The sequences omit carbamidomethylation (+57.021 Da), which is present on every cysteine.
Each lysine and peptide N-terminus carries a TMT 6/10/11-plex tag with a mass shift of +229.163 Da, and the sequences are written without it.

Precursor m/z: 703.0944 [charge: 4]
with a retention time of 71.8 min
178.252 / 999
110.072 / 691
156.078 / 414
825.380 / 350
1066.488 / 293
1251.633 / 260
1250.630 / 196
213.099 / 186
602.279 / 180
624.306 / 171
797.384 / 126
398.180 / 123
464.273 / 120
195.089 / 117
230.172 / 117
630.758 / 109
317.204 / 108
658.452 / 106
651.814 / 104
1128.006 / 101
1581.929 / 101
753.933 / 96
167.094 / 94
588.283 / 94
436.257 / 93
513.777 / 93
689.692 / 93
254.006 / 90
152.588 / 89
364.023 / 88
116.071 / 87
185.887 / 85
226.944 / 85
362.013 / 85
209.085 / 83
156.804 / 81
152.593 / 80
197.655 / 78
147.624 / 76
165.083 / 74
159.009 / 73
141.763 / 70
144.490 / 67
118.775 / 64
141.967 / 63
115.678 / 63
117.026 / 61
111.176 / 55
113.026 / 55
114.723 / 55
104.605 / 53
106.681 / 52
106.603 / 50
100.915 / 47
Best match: SFCSNPSGHVVIENHTGVM[+15.9949]LANGH
Match confidence: likely
Other candidates: SFCSNPSGHVVIENH[+15.9949]TGVMLANGH - long shot
The peaks do not settle the modification site.
Protein match: FAD-dependent protein C-terminal domain-containing protein (Dhaf_1155, B8G0Z9)
Species: Desulfitobacterium hafniense
Observed mass: 2808.348 Da
Ion assignments (best match):
110.072	imm. H
156.078	y1
195.089	y2-18
213.099	y2
230.172	tag ion
317.204	b1
398.180	y4
464.273	b2
602.279	b9^2+
624.306	b3
651.814	b10^2+
797.384	a5
825.380	b5
1066.488	b8

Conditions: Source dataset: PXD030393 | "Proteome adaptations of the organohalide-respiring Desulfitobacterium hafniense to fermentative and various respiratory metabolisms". Biological source: Desulfitobacterium hafniense DCB-2. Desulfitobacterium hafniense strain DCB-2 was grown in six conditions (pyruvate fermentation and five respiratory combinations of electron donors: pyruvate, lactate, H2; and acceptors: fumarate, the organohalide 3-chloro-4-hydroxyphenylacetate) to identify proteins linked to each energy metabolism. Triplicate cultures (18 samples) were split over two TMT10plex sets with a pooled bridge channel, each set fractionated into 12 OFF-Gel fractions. Conditions of this sample: strain: DCB-2; material: cells; extract: OFF-Gel peptide fraction; fraction: 08. Protein digestion was performed with trypsin. Instrument used: Orbitrap Fusion Lumos. Fragmentation used: HCD.